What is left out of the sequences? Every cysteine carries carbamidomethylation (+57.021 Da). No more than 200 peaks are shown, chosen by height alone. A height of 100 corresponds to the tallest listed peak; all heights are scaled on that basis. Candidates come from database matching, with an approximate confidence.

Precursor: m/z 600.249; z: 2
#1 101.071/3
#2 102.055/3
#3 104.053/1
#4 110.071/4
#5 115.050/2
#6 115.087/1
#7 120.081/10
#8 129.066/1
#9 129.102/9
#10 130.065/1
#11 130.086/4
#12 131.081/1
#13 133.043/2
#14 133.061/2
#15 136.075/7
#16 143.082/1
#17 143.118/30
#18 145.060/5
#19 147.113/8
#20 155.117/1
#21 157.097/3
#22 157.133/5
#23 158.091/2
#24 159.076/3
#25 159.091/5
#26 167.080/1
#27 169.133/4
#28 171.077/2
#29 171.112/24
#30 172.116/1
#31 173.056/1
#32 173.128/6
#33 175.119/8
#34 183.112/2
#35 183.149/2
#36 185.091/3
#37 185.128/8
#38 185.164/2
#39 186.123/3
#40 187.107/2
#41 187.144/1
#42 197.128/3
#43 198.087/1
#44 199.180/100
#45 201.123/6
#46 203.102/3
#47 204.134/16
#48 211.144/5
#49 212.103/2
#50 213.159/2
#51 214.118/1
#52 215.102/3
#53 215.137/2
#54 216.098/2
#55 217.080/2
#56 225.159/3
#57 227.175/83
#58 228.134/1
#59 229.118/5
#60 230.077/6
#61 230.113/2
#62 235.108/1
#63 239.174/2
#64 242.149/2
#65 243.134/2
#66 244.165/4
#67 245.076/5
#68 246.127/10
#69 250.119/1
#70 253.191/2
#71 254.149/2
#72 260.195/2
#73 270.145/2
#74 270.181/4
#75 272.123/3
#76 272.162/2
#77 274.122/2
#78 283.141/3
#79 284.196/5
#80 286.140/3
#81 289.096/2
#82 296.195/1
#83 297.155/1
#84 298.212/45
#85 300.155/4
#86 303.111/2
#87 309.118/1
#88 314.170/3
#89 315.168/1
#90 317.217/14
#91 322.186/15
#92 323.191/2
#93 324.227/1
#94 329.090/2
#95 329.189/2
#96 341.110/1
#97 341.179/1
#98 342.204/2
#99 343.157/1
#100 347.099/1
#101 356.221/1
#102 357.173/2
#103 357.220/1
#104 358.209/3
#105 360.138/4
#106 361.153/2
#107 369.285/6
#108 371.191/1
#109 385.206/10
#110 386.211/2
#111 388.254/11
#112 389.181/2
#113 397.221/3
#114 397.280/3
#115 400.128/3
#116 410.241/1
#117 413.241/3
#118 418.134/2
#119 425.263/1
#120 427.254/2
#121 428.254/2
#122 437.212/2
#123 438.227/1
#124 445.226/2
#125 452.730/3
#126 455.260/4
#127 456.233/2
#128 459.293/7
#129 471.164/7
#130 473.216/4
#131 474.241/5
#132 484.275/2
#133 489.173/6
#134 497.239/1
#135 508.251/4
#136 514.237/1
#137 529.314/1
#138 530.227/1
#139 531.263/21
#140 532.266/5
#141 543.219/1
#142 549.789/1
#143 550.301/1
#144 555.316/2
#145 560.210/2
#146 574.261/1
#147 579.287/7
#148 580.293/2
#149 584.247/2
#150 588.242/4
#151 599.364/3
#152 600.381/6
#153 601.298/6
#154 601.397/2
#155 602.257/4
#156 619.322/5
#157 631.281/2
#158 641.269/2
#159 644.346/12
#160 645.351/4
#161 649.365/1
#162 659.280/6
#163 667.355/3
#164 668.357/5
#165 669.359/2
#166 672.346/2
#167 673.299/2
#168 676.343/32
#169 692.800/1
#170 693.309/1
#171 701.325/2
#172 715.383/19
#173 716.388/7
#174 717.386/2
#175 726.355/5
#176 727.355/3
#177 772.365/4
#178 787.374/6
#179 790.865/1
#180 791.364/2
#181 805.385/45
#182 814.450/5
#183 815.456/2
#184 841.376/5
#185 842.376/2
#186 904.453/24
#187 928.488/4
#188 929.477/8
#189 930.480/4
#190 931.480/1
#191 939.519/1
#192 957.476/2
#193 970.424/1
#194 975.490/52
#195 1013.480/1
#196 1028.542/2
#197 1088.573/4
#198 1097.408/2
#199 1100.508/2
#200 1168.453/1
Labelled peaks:
175.119  y1
322.186  y2
437.212  y3
508.251  y4
579.287  y5
726.355  y6
841.376  y7
970.424  y8
115.050  b2
230.077  b3
158.091  y1-NH3
341.110  b4-H2O
102.055  immonium E
120.081  immonium F
323.191  y2 13C
580.293  y5 13C
727.355  y6 13C
842.376  y7 13C
Matches: {"GGDEDFAADFR": "90%"}
PTMs: none
Elemental formula: C51H70N14O20
Calculated mass: 1198.4891 Da
Explained intensity: 7%
Cleavages seen: 9 of 10
Measured neutral mass: 1198.483 Da
Residues the ladder does not order: none

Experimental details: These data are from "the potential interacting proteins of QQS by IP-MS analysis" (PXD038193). The sample was taken from Arabidopsis thaliana. Proteins were cut into peptides with trypsin. The instrument was LTQ, and the fragmentation method was HCD.